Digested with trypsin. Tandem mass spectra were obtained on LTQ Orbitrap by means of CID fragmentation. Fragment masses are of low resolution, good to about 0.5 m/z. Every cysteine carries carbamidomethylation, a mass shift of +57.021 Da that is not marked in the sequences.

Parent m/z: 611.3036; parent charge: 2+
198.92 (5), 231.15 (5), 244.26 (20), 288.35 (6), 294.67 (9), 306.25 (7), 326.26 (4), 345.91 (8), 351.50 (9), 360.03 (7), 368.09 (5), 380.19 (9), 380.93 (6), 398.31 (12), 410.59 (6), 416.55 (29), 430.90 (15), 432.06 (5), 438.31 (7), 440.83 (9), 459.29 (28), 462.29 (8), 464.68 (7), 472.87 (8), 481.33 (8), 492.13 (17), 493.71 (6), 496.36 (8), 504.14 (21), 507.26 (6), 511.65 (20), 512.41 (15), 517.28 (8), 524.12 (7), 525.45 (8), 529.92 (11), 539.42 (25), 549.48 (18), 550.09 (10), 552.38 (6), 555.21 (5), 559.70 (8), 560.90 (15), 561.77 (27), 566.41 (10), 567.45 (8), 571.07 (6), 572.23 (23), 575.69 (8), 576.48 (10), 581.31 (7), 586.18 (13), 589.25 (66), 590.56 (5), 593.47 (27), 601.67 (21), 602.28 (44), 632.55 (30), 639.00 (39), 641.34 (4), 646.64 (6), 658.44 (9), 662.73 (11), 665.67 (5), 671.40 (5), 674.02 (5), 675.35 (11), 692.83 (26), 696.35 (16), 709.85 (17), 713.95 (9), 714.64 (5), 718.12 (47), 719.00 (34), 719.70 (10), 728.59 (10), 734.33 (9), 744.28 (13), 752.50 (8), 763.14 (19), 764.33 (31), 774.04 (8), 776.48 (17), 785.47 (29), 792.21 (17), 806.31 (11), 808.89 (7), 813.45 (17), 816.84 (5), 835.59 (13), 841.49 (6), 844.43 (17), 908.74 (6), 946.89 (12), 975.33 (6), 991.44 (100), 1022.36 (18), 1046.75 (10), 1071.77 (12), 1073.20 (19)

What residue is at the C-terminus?
Arginine, symbol R.

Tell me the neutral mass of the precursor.
Result 1220.593 Da; calc: (m/z − 1.00728) × 2.

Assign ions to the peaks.
288.35 = y2 +LR, 991.44 = y9, 496.36 = y9++, 561.77 = y10++ +M, 231.15 = b2 +VM, 459.29 = b4 +DL, 806.31 = b7 +MES, 398.31 = y4-H2O, 572.23 = b5-H2O, 602.28 = precursor-H2O++

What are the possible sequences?
VMDLMESGALR, firm